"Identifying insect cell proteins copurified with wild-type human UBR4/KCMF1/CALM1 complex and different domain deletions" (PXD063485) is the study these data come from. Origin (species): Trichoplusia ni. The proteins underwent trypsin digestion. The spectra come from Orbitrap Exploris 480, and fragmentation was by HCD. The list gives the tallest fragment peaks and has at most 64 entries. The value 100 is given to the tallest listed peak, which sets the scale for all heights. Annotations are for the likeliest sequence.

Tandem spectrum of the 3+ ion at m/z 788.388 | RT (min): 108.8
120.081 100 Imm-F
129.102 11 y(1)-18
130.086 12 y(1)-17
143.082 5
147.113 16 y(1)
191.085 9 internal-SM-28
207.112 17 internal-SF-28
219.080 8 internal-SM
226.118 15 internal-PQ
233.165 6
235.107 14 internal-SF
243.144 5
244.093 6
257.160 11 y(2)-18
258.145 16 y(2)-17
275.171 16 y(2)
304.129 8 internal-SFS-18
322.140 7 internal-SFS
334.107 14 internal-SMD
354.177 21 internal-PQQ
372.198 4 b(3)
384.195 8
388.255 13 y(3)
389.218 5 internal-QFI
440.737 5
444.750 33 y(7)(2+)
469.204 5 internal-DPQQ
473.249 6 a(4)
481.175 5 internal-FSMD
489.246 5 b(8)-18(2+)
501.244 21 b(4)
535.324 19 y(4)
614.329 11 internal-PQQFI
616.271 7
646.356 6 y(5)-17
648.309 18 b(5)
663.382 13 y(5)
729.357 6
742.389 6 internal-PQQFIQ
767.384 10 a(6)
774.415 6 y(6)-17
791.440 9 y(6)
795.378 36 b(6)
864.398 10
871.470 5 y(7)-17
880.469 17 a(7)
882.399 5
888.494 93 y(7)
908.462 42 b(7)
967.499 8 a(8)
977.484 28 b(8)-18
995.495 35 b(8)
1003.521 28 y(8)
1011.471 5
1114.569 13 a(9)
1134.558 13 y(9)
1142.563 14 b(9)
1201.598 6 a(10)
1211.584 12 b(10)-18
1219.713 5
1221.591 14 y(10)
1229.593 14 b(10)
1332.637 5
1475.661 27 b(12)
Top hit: TNREFFLSFSMDPQQFIQK - 0.99
Modified residues: none | Calculated mass: 2362.1416 Da | Explained intensity: 92% | Backbone bonds with an ion: 16 of 18 | Organism: Trichoplusia ni | Neutral mass: 2362.142 Da